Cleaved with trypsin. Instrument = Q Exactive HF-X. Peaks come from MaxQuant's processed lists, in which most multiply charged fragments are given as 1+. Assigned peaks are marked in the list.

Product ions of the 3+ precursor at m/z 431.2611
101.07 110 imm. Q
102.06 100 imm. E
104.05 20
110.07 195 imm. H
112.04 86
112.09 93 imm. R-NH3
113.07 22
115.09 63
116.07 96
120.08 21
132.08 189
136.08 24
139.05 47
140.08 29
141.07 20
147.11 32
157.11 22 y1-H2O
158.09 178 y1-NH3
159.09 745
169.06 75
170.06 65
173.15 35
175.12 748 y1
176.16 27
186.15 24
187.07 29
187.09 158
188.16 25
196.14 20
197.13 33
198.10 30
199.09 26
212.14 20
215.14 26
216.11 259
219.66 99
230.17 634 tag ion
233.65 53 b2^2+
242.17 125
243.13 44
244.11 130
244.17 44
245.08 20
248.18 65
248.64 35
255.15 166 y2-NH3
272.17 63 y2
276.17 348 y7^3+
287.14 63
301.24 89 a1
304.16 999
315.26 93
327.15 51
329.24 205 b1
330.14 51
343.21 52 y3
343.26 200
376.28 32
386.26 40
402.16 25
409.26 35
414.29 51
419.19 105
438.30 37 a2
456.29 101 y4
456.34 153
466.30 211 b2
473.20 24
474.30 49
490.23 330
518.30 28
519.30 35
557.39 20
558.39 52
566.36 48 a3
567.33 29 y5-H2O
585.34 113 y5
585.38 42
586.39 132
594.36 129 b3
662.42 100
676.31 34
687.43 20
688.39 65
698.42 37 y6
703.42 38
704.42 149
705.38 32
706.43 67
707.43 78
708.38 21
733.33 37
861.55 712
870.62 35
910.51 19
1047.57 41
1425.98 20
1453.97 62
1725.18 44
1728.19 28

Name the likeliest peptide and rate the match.
[TMT6plex]-VHQIELAPR, probability 99%